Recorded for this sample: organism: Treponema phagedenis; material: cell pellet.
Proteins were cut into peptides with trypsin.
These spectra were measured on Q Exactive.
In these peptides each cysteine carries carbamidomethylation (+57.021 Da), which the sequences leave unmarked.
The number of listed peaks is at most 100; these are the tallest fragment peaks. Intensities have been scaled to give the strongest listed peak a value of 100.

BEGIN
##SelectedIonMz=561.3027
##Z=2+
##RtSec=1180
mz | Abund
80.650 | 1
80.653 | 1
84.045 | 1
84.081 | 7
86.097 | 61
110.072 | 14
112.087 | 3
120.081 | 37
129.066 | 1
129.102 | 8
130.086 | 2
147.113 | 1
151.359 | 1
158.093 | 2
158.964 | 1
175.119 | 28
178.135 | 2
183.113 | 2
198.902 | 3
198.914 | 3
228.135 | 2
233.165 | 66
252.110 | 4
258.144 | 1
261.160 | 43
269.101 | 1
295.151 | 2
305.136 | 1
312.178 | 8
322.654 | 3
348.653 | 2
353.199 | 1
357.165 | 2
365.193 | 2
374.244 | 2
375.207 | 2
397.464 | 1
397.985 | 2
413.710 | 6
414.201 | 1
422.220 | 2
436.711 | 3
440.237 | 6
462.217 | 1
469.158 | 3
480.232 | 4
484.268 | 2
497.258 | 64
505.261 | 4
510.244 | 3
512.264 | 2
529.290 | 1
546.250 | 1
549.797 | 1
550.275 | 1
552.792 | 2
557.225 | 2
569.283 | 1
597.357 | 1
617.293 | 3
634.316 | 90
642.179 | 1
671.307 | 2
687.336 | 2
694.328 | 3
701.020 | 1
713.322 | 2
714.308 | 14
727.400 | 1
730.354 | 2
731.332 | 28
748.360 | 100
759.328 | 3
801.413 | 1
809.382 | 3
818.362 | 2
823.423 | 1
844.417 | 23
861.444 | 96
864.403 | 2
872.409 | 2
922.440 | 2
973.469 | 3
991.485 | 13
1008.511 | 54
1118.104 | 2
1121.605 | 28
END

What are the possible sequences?
IFLNHGQHR
Probability correct: 99%

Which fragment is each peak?
175.119	y1
312.178	y2
440.237	y3
497.258	y4
634.316	y5
748.360	y6
861.444	y7
1008.511	y8
261.160	b2
374.244	b3
158.093	y1-NH3
295.151	y2-NH3
480.232	y4-NH3
617.293	y5-NH3
731.332	y6-NH3
844.417	y7-NH3
991.485	y8-NH3
233.165	a2
552.792	p-NH3++
228.135	int LN
252.110	int NH
365.193	int LNH
512.264	int FLNH
84.045	immonium Q-NH3
86.097	immonium L/I
110.072	immonium H
112.087	immonium R-NH3
120.081	immonium F

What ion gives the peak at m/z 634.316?
m/z 634.316 is identified as y5, representing the last 5 residues (HGQHR), charge 1+.

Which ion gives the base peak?
The signal at m/z 748.360 is annotated y6: the last 6 residues (NHGQHR), charge 1+.

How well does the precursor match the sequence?
The calculated m/z comes out at 561.3018, for an error of +1.6 ppm.